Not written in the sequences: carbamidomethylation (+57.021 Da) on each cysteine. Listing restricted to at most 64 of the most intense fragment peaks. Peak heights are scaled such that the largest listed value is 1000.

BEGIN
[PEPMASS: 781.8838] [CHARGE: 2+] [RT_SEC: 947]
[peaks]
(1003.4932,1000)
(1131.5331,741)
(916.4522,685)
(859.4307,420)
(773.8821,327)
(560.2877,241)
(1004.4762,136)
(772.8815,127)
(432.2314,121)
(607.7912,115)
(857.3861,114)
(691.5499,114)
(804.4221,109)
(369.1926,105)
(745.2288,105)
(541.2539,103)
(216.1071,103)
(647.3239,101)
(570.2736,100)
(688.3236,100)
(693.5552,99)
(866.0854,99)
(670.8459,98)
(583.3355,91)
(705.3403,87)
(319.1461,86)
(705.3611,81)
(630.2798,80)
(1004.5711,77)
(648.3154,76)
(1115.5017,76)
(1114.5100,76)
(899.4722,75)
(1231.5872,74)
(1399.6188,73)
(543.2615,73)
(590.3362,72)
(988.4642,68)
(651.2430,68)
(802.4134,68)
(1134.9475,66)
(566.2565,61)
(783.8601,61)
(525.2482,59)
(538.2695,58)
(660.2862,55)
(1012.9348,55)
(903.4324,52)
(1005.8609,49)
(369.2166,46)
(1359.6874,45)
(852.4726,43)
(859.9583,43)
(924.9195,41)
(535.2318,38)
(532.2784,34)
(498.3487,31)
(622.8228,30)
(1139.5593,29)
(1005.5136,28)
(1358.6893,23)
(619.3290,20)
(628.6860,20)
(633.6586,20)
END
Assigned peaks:
y5 590.34
y6 +D 705.36
y7 +P 802.41
y8 +G 859.43
y9 +G 916.45
y10 +S 1003.49
y11 +Q 1131.53
y12++ +L 622.82
y13 +N 1358.69
b3 +GFN 319.15
b4 +L 432.23
b5 +Q 560.29
b6 +S 647.32
y6-NH3 688.32
y11-NH3 1114.51
y13-H2O++ 670.85
b5-NH3 543.26
b6-NH3 630.28
b14-NH3 1399.62
a6 619.33
precursor-H2O++ 772.88
Putative IDs:
#1 GFNLQSGGPDGSIWK: 99%
Formula: C70H103N19O22
Calculated monoisotopic mass: 1561.7525 Da
Bond coverage: 9 of 14
Measured neutral mass: 1561.753 Da
Stretches of unproven order: G1-F2, G11-K15

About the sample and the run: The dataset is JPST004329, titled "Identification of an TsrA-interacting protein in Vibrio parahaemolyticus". Conditions of this sample: organism: Vibrio parahaemolyticus; strain: RIMD2210633. The proteins were cleaved with trypsin.